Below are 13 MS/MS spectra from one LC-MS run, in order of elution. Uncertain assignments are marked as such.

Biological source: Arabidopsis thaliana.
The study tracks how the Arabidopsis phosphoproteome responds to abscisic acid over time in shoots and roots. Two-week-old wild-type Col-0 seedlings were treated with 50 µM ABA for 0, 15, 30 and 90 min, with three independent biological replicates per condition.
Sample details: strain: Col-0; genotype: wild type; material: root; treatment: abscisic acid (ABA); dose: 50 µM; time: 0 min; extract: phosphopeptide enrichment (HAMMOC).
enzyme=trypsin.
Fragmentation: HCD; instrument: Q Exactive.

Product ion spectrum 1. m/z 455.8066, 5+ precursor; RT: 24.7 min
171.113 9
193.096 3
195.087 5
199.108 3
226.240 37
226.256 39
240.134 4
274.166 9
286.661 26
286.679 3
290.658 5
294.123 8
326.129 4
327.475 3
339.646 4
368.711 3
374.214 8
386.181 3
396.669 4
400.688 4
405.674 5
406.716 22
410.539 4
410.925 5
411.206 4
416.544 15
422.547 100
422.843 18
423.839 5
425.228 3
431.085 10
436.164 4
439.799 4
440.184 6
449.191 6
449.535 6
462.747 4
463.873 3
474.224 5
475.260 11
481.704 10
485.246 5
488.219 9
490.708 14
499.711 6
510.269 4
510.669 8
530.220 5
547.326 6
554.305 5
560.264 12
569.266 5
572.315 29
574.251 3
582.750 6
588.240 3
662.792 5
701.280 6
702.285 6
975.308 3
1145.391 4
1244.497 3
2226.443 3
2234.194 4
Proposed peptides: {"HSHHHSSSTPSAAT[Phospho]PTPTAGAR": "45%", "HSHHHSSSTPSAATPT[Phospho]PTAGAR": "10%", "HSHHHSSST[Phospho]PSAATPTPTAGAR": "5%", "HSHHHS[Phospho]SSTPSAATPTPTAGAR": "5%"}
Assignments (best match): 374.214 [y4]; 475.260 [y5]; 572.315 [y6]; 286.661 [y6²⁺]; 405.674 [b7²⁺]; 449.191 [b8²⁺]; 499.711 [b9²⁺]; 662.792 [b13²⁺]; 554.305 [y6-H2O]; 462.747 [y10-H3PO4²⁺]; 396.669 [b7-H2O²⁺]; 440.184 [b8-H2O²⁺]; 490.708 [b9-H2O²⁺]; 582.750 [b11-H2O²⁺]

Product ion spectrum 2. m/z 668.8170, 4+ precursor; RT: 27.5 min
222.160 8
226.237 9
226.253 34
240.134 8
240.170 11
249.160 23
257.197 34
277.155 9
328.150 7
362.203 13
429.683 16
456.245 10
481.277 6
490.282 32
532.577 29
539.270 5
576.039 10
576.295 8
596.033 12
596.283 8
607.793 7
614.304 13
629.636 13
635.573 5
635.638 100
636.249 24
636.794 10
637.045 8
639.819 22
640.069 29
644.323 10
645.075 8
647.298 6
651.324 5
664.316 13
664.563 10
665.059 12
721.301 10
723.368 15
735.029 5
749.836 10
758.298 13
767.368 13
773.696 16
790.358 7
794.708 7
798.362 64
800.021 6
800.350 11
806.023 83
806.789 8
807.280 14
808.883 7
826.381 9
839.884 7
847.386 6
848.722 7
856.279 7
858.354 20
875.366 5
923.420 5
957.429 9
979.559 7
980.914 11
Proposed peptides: {"KKPTEKPST[Phospho]PPSEEVVHDEDSQK": "80%", "KKPTEKPS[Phospho]TPPSEEVVHDEDSQK": "15%"}
Assignments (best match): 362.203 [y3]; 721.301 [y6]; 858.354 [y7]; 429.683 [y7²⁺]; 957.429 [y8]; 749.836 [y13²⁺]; 798.362 [y14²⁺]; 532.577 [y14³⁺]; 980.914 [y17²⁺]; 806.023 [y21³⁺]; 848.722 [y22³⁺]; 636.794 [y22⁴⁺]; 257.197 [b2]; 539.270 [b9²⁺]; 808.883 [b14²⁺]; 651.324 [b17³⁺]; 839.884 [y15-H3PO4²⁺]; 240.170 [b2-NH3]; 979.559 [b9-H3PO4]; 490.282 [b9-H3PO4²⁺]; 644.323 [precursor-H3PO4⁴⁺]; 664.316 [precursor-H2O⁴⁺]; 664.563 [precursor-NH3⁴⁺]; 328.150 [int PTE]; 456.245 [int KPTE]; 637.045 [y22⁴⁺ 13C]

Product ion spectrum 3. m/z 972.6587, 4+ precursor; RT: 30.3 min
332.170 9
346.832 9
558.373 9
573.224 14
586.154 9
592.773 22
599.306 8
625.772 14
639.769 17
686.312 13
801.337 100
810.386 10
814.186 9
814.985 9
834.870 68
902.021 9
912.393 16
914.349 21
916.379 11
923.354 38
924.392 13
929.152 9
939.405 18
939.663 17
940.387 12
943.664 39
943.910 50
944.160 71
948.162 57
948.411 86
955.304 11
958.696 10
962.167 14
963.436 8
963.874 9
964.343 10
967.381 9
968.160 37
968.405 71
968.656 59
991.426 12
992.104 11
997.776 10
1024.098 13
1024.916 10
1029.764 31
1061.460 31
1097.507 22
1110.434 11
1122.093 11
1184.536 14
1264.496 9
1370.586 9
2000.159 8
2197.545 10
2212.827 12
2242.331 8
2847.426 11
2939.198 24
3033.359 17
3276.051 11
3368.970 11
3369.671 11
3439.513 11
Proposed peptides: {"DRDADIDPNEHSSAGKDQST[Phospho]PGSGGESGGGGGGDNHITR": "60%", "DRDADIDPNEHSSAGKDQS[Phospho]TPGSGGESGGGGGGDNHITR": "20%"}
Assignments (best match): 1097.507 [y12]; 1184.536 [y13]; 592.773 [y13²⁺]; 1370.586 [y15]; 834.870 [y19²⁺]; 916.379 [y29³⁺]; 1029.764 [y32³⁺]; 573.224 [b5]; 686.312 [b6]; 801.337 [b7]; 639.769 [b11²⁺]; 912.393 [b17²⁺]; 1110.434 [b20²⁺]; 902.021 [b26³⁺]; 1061.460 [b20-H3PO4²⁺]; 948.162 [precursor-H3PO4⁴⁺]; 968.160 [precursor-H2O⁴⁺]; 968.405 [precursor-NH3⁴⁺]; 948.411 [precursor-H3PO4⁴⁺ 13C]; 968.656 [precursor-NH3⁴⁺ 13C]

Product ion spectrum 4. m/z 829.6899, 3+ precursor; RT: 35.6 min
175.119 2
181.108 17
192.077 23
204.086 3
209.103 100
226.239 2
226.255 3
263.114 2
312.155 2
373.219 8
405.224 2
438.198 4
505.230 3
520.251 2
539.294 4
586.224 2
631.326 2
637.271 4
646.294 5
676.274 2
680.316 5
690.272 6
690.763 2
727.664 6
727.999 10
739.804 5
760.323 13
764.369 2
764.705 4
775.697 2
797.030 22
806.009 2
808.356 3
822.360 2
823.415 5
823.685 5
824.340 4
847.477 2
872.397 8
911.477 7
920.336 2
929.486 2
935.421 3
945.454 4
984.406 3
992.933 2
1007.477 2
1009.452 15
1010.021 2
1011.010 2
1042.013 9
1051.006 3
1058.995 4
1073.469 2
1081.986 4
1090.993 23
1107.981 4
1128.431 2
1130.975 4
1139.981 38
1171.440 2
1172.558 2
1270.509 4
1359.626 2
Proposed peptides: {"AHPVDGS[Phospho]PATDGGHVPM[Oxidation]KPS[Phospho]PTR": "90%"}
Mods: phosphorylation on S7, oxidation on M17 and phosphorylation on S20
Calculated monoisotopic mass: 2486.0451 Da
Bonds covered: 11 of 22
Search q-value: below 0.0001
Assignments: 175.119 [y1]; 373.219 [y3]; 637.271 [y5]; 1009.452 [y8]; 505.230 [y8²⁺]; 1359.626 [y12]; 680.316 [y12²⁺]; 872.397 [y16²⁺]; 984.406 [y18²⁺]; 1139.981 [y21²⁺]; 760.323 [y21³⁺]; 806.009 [y22³⁺]; 209.103 [b2]; 405.224 [b4]; 520.251 [b5]; 1128.431 [b11]; 690.272 [b14²⁺]; 739.804 [b15²⁺]; 539.294 [y5-H3PO4]; 911.477 [y8-H3PO4]; 945.454 [y8-CH4SO]; 631.326 [y12-H3PO4²⁺]; 823.415 [y16-H3PO4²⁺]; 935.421 [y18-H3PO4²⁺]; 992.933 [y19-H3PO4²⁺]; 1090.993 [y21-H3PO4²⁺]; 1130.975 [y21-H2O²⁺]; 646.294 [b7-H3PO4]; 1107.981 [b22-H3PO4²⁺]; 181.108 [a2]; 797.030 [precursor-H3PO4³⁺]; 808.356 [precursor-CH4SO³⁺]; 823.685 [precursor-H2O³⁺]; 312.155 [int PVD]

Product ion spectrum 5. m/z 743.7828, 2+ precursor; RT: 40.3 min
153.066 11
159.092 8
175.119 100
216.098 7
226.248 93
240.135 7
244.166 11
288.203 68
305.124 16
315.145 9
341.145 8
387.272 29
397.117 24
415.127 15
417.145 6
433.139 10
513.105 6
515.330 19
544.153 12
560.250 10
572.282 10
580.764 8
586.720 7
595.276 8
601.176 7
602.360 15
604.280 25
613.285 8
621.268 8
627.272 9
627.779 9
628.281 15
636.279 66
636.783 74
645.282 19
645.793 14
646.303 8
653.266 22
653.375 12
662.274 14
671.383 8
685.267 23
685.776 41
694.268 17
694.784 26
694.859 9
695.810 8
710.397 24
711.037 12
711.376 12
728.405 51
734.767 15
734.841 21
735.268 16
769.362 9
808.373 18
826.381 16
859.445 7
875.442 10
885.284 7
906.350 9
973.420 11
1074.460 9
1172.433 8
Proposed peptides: {"QSS[Phospho]MM[Oxidation]GS[Phospho]SQVIR": "50%", "QSS[Phospho]M[Oxidation]MGS[Phospho]SQVIR": "30%", "QS[Phospho]SMM[Oxidation]GS[Phospho]SQVIR": "5%"}
Assignments (best match): 175.119 [y1]; 288.203 [y2]; 387.272 [y3]; 515.330 [y4]; 602.360 [y5]; 769.362 [y6]; 826.381 [y7]; 973.420 [y8]; 216.098 [b2]; 671.383 [y6-H3PO4]; 728.405 [y7-H3PO4]; 808.373 [y7-H2O]; 875.442 [y8-H3PO4]; 694.784 [precursor-H3PO4²⁺]; 734.767 [precursor-H2O²⁺]; 735.268 [precursor-NH3²⁺]

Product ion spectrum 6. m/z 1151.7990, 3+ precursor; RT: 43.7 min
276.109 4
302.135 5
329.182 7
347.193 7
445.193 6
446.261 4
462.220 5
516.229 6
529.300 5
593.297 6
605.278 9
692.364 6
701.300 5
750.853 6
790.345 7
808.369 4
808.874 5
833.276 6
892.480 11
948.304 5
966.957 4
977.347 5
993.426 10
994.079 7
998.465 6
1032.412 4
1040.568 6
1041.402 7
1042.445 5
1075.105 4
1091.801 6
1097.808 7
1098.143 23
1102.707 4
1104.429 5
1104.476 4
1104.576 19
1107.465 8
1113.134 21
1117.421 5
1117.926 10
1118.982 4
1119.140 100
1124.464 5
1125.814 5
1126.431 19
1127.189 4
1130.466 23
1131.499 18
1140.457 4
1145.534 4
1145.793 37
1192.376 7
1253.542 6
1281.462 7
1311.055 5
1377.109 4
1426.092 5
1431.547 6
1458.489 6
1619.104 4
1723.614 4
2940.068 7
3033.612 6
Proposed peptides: {"TEEDENDDEDHEHKDDKTS[Phospho]PDSIVM[Oxidation]VEAK": "95%", "TEEDENDDEDHEHKDDKT[Phospho]SPDSIVM[Oxidation]VEAK": "5%"}
Mods: phosphorylation on S19 and oxidation on M25
Calculated monoisotopic mass: 3452.3723 Da
Bonds covered: 14 of 28
Assignments (best match): 347.193 [y3]; 446.261 [y4]; 593.297 [y5]; 692.364 [y6]; 892.480 [y8]; 750.853 [y13²⁺]; 808.369 [y14²⁺]; 998.465 [y17²⁺]; 1131.499 [y19²⁺]; 1253.542 [y21²⁺]; 1311.055 [y22²⁺]; 1075.105 [y27³⁺]; 833.276 [b7]; 948.304 [b8]; 1192.376 [b10]; 1458.489 [b12]; 1723.614 [b14]; 977.347 [b16²⁺]; 1041.402 [b17²⁺]; 1281.462 [b21²⁺]; 329.182 [y3-H2O]; 529.300 [y5-CH4SO]; 1040.568 [y10-CH4SO]; 1126.431 [b19-H3PO4²⁺]; 1119.140 [precursor-H3PO4³⁺]; 1130.466 [precursor-CH4SO³⁺]; 1145.793 [precursor-H2O³⁺]; 808.874 [y14²⁺ 13C]

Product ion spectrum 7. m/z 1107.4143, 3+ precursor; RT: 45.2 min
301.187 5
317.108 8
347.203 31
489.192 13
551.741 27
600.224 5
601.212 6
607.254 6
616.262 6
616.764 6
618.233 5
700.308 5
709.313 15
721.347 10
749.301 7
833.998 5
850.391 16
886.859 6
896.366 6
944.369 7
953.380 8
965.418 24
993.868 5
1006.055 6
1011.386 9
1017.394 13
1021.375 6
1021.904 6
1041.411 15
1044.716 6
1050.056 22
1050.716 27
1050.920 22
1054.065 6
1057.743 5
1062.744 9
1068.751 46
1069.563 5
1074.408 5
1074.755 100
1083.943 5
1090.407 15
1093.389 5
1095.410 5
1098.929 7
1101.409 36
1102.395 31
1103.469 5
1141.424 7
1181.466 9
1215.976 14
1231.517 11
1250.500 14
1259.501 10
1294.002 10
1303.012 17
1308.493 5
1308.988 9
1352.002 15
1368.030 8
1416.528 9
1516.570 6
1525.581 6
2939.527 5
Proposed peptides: {"TASNDESSSFDGHDEEDS[Phospho]VEHDESTADTAR": "99%"}
Mods: phosphorylation on S18
Calculated monoisotopic mass: 3319.2182 Da
Bonds covered: 12 of 29
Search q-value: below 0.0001
Assignments: 347.203 [y3]; 721.347 [y7]; 850.391 [y8]; 965.418 [y9]; 551.741 [y10²⁺]; 1231.517 [y11]; 616.262 [y11²⁺]; 749.301 [y13²⁺]; 1090.407 [y19²⁺]; 1308.493 [y23²⁺]; 1352.002 [y24²⁺]; 1416.528 [y25²⁺]; 1050.056 [y28³⁺]; 489.192 [b5]; 618.233 [b6]; 1141.424 [b11]; 607.254 [y11-H2O²⁺]; 700.308 [y13-H3PO4²⁺]; 886.859 [y16-H3PO4²⁺]; 944.369 [y17-H3PO4²⁺]; 1041.411 [y19-H3PO4²⁺]; 1098.929 [y20-H3PO4²⁺]; 1215.976 [y22-H3PO4²⁺]; 1259.501 [y23-H3PO4²⁺]; 1303.012 [y24-H3PO4²⁺]; 1525.581 [y28-H3PO4²⁺]; 600.224 [b6-H2O]; 601.212 [b6-NH3]; 1074.755 [precursor-H3PO4³⁺]; 1101.409 [precursor-H2O³⁺]; 317.108 [int SND]; 616.764 [y11²⁺ 13C]; 1308.988 [y23²⁺ 13C]

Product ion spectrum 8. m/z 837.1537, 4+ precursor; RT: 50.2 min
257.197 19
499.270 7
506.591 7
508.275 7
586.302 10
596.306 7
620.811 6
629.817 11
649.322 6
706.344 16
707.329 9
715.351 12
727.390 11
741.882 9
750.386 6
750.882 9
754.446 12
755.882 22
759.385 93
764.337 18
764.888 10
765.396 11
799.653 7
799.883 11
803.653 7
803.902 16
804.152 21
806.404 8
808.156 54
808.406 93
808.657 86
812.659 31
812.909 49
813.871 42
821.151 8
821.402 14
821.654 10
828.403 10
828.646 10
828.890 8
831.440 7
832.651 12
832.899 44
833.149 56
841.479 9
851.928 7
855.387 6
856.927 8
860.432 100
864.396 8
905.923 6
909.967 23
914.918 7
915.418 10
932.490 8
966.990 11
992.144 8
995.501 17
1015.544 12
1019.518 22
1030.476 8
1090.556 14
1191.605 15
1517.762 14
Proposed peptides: {"KKPEASLSSSS[Phospho]SSGNVTTPTQTASTSHLM[Oxidation]TVK": "50%", "KKPEASLSSSSS[Phospho]SGNVTTPTQTASTSHLM[Oxidation]TVK": "20%", "KKPEASLSS[Phospho]SSSSGNVTTPTQTASTSHLM[Oxidation]TVK": "10%", "KKPEASLSSS[Phospho]SSSGNVTTPTQTASTSHLM[Oxidation]TVK": "10%"}
Assignments (best match): 831.440 [y7]; 932.490 [y8]; 1019.518 [y9]; 1090.556 [y10]; 1191.605 [y11]; 596.306 [y11²⁺]; 1517.762 [y14]; 759.385 [y14²⁺]; 506.591 [y14³⁺]; 860.432 [y16²⁺]; 909.967 [y17²⁺]; 966.990 [y18²⁺]; 995.501 [y19²⁺]; 1030.476 [y30³⁺]; 257.197 [b2]; 754.446 [b7]; 841.479 [b8]; 1015.544 [b10]; 508.275 [b10²⁺]; 764.337 [b15²⁺]; 813.871 [b16²⁺]; 864.396 [b17²⁺]; 914.918 [b18²⁺]; 727.390 [y14-CH4SO²⁺]; 750.386 [y14-H2O²⁺]; 499.270 [b10-H2O²⁺]; 586.302 [b12-H3PO4²⁺]; 629.817 [b13-H3PO4²⁺]; 715.351 [b15-H3PO4²⁺]; 764.888 [b16-H3PO4²⁺]; 855.387 [b17-H2O²⁺]; 905.923 [b18-H2O²⁺]; 812.659 [precursor-H3PO4⁴⁺]; 821.151 [precursor-CH4SO⁴⁺]; 832.651 [precursor-H2O⁴⁺]; 832.899 [precursor-NH3⁴⁺]; 750.882 [y14-H2O²⁺ 13C]; 765.396 [b16-H3PO4²⁺ 13C]; 812.909 [precursor-H3PO4⁴⁺ 13C]; 821.402 [precursor-CH4SO⁴⁺ 13C]; 821.654 [precursor-CH4SO⁴⁺ 13C2]; 833.149 [precursor-NH3⁴⁺ 13C]; 915.418 [b18²⁺ 13C]

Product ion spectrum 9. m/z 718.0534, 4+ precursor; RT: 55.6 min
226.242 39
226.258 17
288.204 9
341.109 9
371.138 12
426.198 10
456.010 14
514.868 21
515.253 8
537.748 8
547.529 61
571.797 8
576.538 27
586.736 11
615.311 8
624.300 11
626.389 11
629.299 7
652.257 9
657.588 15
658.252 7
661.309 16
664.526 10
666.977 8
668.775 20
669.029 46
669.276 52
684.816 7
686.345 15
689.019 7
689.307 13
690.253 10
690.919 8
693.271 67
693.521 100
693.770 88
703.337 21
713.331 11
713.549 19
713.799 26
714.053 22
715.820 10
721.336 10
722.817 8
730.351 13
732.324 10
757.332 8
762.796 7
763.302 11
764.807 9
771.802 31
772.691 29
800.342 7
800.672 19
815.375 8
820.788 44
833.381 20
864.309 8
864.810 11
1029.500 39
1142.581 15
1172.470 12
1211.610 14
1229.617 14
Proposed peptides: {"TATSFHSTPVLSPM[Oxidation]GS[Phospho]PPHSHSS[Phospho]MGR": "25%", "TATSFHSTPVLSPM[Oxidation]GS[Phospho]PPHSHS[Phospho]SMGR": "20%", "TATSFHSTPVLSPM[Oxidation]GS[Phospho]PPHS[Phospho]HSSMGR": "15%"}
Assignments (best match): 1172.470 [y10]; 586.736 [y10²⁺]; 820.788 [y14²⁺]; 547.529 [y14³⁺]; 864.309 [y15²⁺]; 576.538 [y15³⁺]; 732.324 [b7]; 833.381 [b8]; 1029.500 [b10]; 515.253 [b10²⁺]; 1142.581 [b11]; 571.797 [b11²⁺]; 1229.617 [b12]; 615.311 [b12²⁺]; 537.748 [y10-H3PO4²⁺]; 771.802 [y14-H3PO4²⁺]; 815.375 [b8-H2O]; 1211.610 [b12-H2O]; 713.549 [precursor-H2O⁴⁺]; 713.799 [precursor-NH3⁴⁺]; 714.053 [precursor-NH3⁴⁺ 13C]; 864.810 [y15²⁺ 13C]

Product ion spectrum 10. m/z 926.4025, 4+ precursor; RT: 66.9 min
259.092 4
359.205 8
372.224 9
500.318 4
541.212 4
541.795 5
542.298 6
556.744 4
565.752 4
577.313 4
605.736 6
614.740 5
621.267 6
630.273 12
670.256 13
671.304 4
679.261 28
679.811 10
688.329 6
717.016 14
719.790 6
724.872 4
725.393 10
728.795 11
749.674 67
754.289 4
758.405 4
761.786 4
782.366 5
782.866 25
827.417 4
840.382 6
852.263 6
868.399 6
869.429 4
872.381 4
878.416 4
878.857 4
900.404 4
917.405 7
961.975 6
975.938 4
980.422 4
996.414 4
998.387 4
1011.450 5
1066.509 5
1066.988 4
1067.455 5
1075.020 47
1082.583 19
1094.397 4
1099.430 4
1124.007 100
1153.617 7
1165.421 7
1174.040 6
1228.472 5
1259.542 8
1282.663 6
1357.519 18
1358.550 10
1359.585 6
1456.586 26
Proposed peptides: {"KTGGNTET[Phospho]ETEEVPEAS[Phospho]EEEIEAPVQEEKPQK": "65%", "KTGGNT[Phospho]ETETEEVPEAS[Phospho]EEEIEAPVQEEKPQK": "10%", "KTGGNTETET[Phospho]EEVPEAS[Phospho]EEEIEAPVQEEKPQK": "10%", "KT[Phospho]GGNTETETEEVPEAS[Phospho]EEEIEAPVQEEKPQK": "5%"}
Assignments (best match): 372.224 [y3]; 500.318 [y4]; 758.405 [y6]; 1082.583 [y9]; 541.795 [y9²⁺]; 1153.617 [y10]; 577.313 [y10²⁺]; 1282.663 [y11]; 827.417 [y14²⁺]; 1124.007 [y19²⁺]; 749.674 [y19³⁺]; 688.329 [b7]; 998.387 [b9]; 1099.430 [b10]; 1228.472 [b11]; 614.740 [b11²⁺]; 1357.519 [b12]; 679.261 [b12²⁺]; 1456.586 [b13]; 728.795 [b13²⁺]; 869.429 [y7-NH3]; 961.975 [y17-H3PO4²⁺]; 1075.020 [y19-H3PO4²⁺]; 671.304 [b7-NH3]; 900.404 [b9-H3PO4]; 541.212 [b10-H2O²⁺]; 565.752 [b11-H3PO4²⁺]; 605.736 [b11-H2O²⁺]; 1259.542 [b12-H3PO4]; 630.273 [b12-H3PO4²⁺]; 670.256 [b12-H2O²⁺]; 679.811 [b13-H3PO4²⁺]; 719.790 [b13-H2O²⁺]; 259.092 [int EE]; 542.298 [y9²⁺ 13C]

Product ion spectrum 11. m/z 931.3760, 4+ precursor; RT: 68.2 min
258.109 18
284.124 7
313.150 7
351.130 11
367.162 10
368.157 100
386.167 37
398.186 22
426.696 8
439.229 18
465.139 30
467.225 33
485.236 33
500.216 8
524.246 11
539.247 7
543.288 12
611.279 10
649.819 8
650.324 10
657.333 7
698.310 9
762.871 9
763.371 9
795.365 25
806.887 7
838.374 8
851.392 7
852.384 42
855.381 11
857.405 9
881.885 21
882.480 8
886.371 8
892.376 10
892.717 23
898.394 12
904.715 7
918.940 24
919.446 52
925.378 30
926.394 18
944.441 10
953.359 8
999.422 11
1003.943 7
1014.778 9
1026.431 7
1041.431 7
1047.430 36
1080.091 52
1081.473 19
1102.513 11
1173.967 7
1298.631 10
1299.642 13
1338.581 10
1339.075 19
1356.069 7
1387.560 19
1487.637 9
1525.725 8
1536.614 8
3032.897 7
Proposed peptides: {"EQQVPS[Phospho]AEPGEYSPMPHHSSLS[Phospho]TSM[Oxidation]GPSSYEGR": "20%", "EQQVPS[Phospho]AEPGEYS[Phospho]PMPHHSSLSTSM[Oxidation]GPSSYEGR": "15%", "EQQVPS[Phospho]AEPGEYSPMPHHSS[Phospho]LSTSM[Oxidation]GPSSYEGR": "10%", "EQQVPS[Phospho]AEPGEYSPMPHHSSLSTS[Phospho]M[Oxidation]GPSSYEGR": "10%"}
Assignments (best match): 524.246 [y4]; 611.279 [y5]; 698.310 [y6]; 795.365 [y7]; 398.186 [y7²⁺]; 852.384 [y8]; 426.696 [y8²⁺]; 999.422 [y9]; 500.216 [y9²⁺]; 1387.560 [y25²⁺]; 925.378 [y25³⁺]; 1080.091 [y29³⁺]; 258.109 [b2]; 386.167 [b3]; 485.236 [b4]; 1041.431 [b18²⁺]; 1536.614 [y14-H2O]; 1338.581 [y25-H3PO4²⁺]; 368.157 [b3-H2O]; 467.225 [b4-H2O]; 851.392 [b8-H3PO4]; 284.124 [int EPG]; 465.139 [int PS[Phospho]AE]; 1339.075 [y25-H3PO4²⁺ 13C]

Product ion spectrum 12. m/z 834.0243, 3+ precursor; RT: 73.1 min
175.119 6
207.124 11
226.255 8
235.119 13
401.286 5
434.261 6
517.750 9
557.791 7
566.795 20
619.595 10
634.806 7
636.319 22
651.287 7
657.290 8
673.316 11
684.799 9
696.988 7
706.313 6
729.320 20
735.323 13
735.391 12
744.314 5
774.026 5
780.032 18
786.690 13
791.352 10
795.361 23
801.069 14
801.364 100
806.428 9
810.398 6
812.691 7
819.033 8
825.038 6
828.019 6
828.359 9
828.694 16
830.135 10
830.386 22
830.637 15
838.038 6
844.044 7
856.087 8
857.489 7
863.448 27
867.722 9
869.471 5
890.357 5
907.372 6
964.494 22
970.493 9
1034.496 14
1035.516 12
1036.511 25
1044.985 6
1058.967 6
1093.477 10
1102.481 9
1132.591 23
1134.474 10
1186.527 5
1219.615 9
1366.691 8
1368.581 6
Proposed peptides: {"[Gln->pyro-Glu]-QTTSMDKDMIPHPTS[Phospho]GSTLSM[Oxidation]R": "20%", "[Gln->pyro-Glu]-QTTSMDKDMIPHPTSGS[Phospho]TLSM[Oxidation]R": "15%", "[Gln->pyro-Glu]-QTTSMDKDMIPHPTSGSTLS[Phospho]M[Oxidation]R": "10%", "[Gln->pyro-Glu]-QTTSMDKDMIPHPTSGST[Phospho]LSM[Oxidation]R": "5%"}
Assignments (best match): 175.119 [y1]; 890.357 [b8]; 1134.474 [b10]; 1368.581 [b12]; 684.799 [b12²⁺]; 1034.496 [y10-H3PO4]; 517.750 [y10-H3PO4²⁺]; 634.806 [y12-H3PO4²⁺]; 1044.985 [y19-H3PO4²⁺]; 801.364 [precursor-H3PO4³⁺]; 812.691 [precursor-CH4SO³⁺]; 828.019 [precursor-H2O³⁺]; 828.359 [precursor-NH3³⁺]; 828.694 [precursor-NH3³⁺ 13C]

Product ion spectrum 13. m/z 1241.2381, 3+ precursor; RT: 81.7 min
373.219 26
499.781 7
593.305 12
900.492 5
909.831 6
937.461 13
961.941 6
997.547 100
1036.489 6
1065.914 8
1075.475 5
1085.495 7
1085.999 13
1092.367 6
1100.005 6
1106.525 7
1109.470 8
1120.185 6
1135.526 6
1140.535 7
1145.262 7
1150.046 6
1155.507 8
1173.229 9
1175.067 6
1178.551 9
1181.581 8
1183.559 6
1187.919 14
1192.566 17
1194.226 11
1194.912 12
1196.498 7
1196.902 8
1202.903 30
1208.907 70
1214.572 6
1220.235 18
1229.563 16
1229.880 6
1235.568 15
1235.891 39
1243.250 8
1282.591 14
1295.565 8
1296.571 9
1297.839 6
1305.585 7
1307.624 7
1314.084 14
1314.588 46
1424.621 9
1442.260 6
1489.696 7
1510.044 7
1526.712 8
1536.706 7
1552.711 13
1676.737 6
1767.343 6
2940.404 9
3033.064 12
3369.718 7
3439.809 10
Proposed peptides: {"[Acetyl]-M[Oxidation]NPSEQNHLSVEKPSQTSSGPYTS[Phospho]PPPIGYPTR": "80%"}
Assignments: 373.219 [y3]; 593.305 [y5]; 900.492 [y8]; 997.547 [y9]; 1085.495 [y20²⁺]; 1109.470 [b9]; 1196.498 [b10]; 1295.565 [b11]; 1424.621 [b12]; 1552.711 [b13]; 1140.535 [y21-H2O²⁺]; 1314.084 [b24-H3PO4²⁺]; 1235.568 [precursor-NH3³⁺]; 1085.999 [y20²⁺ 13C]; 1296.571 [b11 13C]